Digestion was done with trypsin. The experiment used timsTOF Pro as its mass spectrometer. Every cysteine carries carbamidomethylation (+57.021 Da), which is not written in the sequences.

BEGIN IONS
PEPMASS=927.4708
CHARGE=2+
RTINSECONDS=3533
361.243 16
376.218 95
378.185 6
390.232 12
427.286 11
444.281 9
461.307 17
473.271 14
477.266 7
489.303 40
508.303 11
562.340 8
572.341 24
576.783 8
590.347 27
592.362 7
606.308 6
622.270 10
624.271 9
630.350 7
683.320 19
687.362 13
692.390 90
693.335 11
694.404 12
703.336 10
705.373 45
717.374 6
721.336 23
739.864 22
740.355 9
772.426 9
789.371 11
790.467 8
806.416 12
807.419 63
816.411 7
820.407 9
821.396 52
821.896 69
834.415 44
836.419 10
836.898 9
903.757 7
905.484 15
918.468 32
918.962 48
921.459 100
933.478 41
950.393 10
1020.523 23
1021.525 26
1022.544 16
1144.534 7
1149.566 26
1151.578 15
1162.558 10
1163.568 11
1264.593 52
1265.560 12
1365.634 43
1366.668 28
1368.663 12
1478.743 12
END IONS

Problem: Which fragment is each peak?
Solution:
| m/z | ion |
|---|---|
| 361.243 | y(3) +TIK |
| 508.303 | y(4) +F |
| 692.390 | y(6) +PS |
| 807.419 | y(7) +D |
| 921.459 | y(8) +N |
| 1020.523 | y(9) +V |
| 1149.566 | y(10) +E |
| 1264.593 | y(11) +D |
| 1365.634 | y(12) +T |
| 683.320 | y(12)^2 |
| 739.864 | y(13)^2 +L |
| 821.396 | y(14)^2 +Y |
| 376.218 | b(3) +VLY |
| 489.303 | b(4) +L |
| 590.347 | b(5) +T |
| 705.373 | b(6) +D |
| 834.415 | b(7) +E |
| 933.478 | b(8) +V |
| 1162.558 | b(10) +ND |
| 572.341 | b(5)-H2O |
| 687.362 | b(6)-H2O |
| 816.411 | b(7)-H2O |
| 1144.534 | b(10)-H2O |
| 461.307 | a(4) |
| 806.416 | a(7) |
| 905.484 | a(8) |
| 918.468 | p-H2O^2 |
| 918.962 | p-NH3^2 |
| 390.232 | int. LYL |
| 821.896 | y(14)^2 iso1 |
| 1021.525 | y(9) iso1 |
| 1163.568 | b(10) iso1 |

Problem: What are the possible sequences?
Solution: {"VLYLTDEVNDPSFTIK": "99%"}

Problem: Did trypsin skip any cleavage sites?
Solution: Missed sites: 0.

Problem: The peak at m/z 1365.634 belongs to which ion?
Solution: m/z 1365.634: y(12), the last 12 residues (TDEVNDPSFTIK), charge 1+.